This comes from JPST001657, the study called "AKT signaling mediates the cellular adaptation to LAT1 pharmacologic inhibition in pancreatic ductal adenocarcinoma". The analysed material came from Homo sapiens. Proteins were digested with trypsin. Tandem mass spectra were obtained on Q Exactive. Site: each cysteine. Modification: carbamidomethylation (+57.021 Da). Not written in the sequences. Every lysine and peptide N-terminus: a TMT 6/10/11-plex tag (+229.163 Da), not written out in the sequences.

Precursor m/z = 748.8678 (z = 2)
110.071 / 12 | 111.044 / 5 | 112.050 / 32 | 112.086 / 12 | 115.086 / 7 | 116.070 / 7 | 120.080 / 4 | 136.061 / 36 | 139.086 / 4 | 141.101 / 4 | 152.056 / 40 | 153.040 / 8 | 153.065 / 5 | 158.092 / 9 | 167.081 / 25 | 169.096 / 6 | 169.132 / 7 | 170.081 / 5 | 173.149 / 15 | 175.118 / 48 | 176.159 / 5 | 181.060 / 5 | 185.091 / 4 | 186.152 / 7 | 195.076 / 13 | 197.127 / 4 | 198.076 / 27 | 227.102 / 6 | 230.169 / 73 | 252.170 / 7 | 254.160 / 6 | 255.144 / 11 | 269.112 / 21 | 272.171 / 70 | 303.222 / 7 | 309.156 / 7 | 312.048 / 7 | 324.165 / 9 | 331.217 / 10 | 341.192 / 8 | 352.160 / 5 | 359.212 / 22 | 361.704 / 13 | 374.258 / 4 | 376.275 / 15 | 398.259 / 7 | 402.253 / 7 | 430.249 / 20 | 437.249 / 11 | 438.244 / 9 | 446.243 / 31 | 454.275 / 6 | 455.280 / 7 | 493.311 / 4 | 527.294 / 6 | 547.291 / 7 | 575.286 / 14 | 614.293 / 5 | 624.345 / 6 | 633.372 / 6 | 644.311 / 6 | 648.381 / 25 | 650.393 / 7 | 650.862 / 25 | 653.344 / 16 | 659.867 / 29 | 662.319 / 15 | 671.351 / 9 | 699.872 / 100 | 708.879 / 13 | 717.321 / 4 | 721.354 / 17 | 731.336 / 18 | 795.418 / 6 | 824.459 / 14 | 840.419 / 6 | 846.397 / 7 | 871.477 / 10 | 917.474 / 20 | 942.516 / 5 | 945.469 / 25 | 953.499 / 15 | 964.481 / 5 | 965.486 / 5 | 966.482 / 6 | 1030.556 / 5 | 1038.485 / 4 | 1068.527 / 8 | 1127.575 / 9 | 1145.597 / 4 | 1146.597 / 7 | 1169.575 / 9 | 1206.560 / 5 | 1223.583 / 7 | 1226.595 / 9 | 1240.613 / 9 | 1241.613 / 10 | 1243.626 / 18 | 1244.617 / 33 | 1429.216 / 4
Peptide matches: {"TDESSPVLS(+79.97)PR": "strong"}
Calculated mass: 1495.7122 Da
Error: +5.9 ppm
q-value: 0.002
Measured neutral mass: 1495.721 Da
Identified fragments: {"immonium R-NH3": 112.086, "y1-NH3": 158.092, "y1": 175.118, "intact tag": 230.169, "y2-H2O": 254.160, "y2-NH3": 255.144, "y2": 272.171, "a1": 303.222, "b1": 331.217, "y3-H3PO4": 341.192, "b2": 446.243, "y4-H3PO4": 454.275, "a3": 547.291, "b3": 575.286, "b4-H2O": 644.311, "y6-H3PO4": 650.393, "b4": 662.319, "precursor-H3PO4++": 699.872, "b5-H2O": 731.336, "y8-H3PO4": 824.459, "b6": 846.397, "a7": 917.474, "b7": 945.469, "y9-H3PO4": 953.499, "y10-H3PO4": 1068.527, "b9-H3PO4": 1127.575}